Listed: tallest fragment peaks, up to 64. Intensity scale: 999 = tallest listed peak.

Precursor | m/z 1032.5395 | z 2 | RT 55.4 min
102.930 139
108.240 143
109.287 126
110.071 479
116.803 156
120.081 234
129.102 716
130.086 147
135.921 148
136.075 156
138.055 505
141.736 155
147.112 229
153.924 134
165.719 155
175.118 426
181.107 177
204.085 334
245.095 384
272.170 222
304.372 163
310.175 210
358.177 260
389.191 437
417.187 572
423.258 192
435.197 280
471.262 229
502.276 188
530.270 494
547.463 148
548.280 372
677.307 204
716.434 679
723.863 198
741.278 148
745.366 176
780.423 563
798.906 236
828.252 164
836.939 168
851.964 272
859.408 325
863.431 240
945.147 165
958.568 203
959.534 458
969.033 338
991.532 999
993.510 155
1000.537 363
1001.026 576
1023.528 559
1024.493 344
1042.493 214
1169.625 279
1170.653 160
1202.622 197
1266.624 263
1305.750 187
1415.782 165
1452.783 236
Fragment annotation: {"147.112": "y1+", "310.175": "y2+", "423.258": "y3+", "780.423": "y6+", "1169.625": "y10+", "435.197": "b4+", "548.280": "b5+", "1042.493": "b9+", "129.102": "y1-H2O+", "130.086": "y1-NH3+", "716.434": "y6-CH4SO+", "958.568": "y9-CH4SO+", "1305.750": "y12-CH4SO+", "1452.783": "y13-CH4SO+", "417.187": "b4-H2O+", "530.270": "b5-H2O+", "677.307": "b6-H2O+", "1024.493": "b9-H2O+", "1266.624": "b12-H2O+", "1000.537": "prec-CH4SO++", "1023.528": "prec-H2O++", "358.177": "int. PM[Oxidation]I", "471.262": "int. PM[Oxidation]II", "110.071": "H immonium", "120.081": "F immonium", "136.075": "Y immonium"}
First choice: EPAHLM[Oxidation]SLFGGKPM[Oxidation]IIYK
Confidence in the match: probable
Modifications: oxidation on M6 and oxidation on M14
Share of listed intensity explained: 48%
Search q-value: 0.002
Taxon: Homo sapiens
Order not fixed by the main ion series: E1-H4, M6-L8, G10-K12, P13-I15

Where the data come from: Species of origin: Homo sapiens. Laser capture microdissected tissue, trypsin digestion, peptides eluted in 30% acetonitrile and desalted; UltiMate 3000 RSLC coupled to Q Exactive HF, label-free. Experimental condition: material: lung tissue, laser capture microdissected; clinical group: non-fibrotic control. Proteins were proteolysed with trypsin. The measurements used Q Exactive HF as the mass spectrometer and HCD for fragmentation.